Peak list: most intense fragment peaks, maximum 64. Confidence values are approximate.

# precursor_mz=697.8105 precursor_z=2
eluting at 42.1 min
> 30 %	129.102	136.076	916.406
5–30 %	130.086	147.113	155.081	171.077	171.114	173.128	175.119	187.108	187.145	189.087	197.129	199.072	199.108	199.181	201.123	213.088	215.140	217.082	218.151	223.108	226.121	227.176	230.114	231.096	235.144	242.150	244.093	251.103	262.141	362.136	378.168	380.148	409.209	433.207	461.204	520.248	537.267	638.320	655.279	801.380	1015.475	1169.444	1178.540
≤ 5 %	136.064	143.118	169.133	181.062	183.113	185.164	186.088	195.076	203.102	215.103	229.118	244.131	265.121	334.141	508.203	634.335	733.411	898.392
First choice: ESYVDYTQFDK (0.99)
PTMs: none
Monoisotopic mass: 1393.6038 Da
Precursor mass error: +1.9 ppm
Bond coverage: 9 of 10
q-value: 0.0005
Measured neutral mass: 1393.606 Da
Residues the ladder does not order: E1-S2
Explained peaks: 147.113 [y1+]; 262.141 [y2+]; 409.209 [y3+]; 537.267 [y4+]; 638.320 [y5+]; 801.380 [y6+]; 916.406 [y7+]; 1015.475 [y8+]; 1178.540 [y9+]; 217.082 [b2+]; 380.148 [b3+]; 129.102 [y1-H2O+]; 130.086 [y1-NH3+]; 244.131 [y2-H2O+]; 898.392 [y7-H2O+]; 199.072 [b2-H2O+]; 362.136 [b3-H2O+]; 461.204 [b4-H2O+]; 189.087 [a2+]; 187.108 [int VD-CO]; 215.103 [int VD]; 223.108 [int SY-CO]; 230.114 [int TQ]; 251.103 [int SY]; 265.121 [int YT]; 378.168 [int YVD]; 508.203 [int DYTQ]; 136.076 [immonium Y]

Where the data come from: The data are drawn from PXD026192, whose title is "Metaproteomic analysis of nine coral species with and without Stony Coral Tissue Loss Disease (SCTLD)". Experimental condition: organism: Pseudodiploria clivosa; material: coral nubbin (tissue with skeleton). The protein sample was treated with trypsin for digestion. Spectra from Orbitrap Fusion Lumos.